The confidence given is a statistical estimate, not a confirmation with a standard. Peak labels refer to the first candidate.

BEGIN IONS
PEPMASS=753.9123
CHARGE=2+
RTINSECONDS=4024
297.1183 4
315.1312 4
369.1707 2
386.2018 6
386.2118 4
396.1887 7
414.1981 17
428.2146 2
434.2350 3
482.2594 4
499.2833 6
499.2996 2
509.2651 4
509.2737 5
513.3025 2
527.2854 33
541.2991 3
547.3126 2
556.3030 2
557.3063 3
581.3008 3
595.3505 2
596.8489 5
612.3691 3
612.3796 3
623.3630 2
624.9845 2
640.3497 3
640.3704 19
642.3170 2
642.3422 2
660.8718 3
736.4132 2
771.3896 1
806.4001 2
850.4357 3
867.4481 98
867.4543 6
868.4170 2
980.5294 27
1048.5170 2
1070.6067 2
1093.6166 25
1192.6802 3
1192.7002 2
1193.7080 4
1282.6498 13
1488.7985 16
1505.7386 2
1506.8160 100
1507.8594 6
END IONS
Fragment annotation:
- b4-H2O, 297.1183
- b4, 315.1312
- a5, 386.2018
- b5-H2O, 396.1887
- b5, 414.1981
- y7^2, 434.2350
- y8-NH3^2, 482.2594
- a6, 499.2833
- b6-H2O, 509.2737
- b6, 527.2854
- y9^2, 547.3126
- y4, 556.3030
- y10^2, 596.8489
- a7, 612.3691
- y11-H2O^2, 623.3630
- b7, 640.3704
- y12^2, 660.8718
- y7-NH3, 850.4357
- y7, 867.4481
- y8, 980.5294
- y9, 1093.6166
- y10, 1192.6802
- parent, 1506.8160
Top hit: EGGAVIIPVDHIMR
Confidence in the match: 0.90
Modified residues: none | Precursor error: +5.0 ppm | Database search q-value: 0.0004 | Residues whose order the peaks leave open: E1-G2, G3-A4, P8-D10, H11-R14

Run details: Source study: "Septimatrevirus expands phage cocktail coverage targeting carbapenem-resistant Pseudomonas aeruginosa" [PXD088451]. enzyme=trypsin. Instrument for these spectra: timsTOF HT.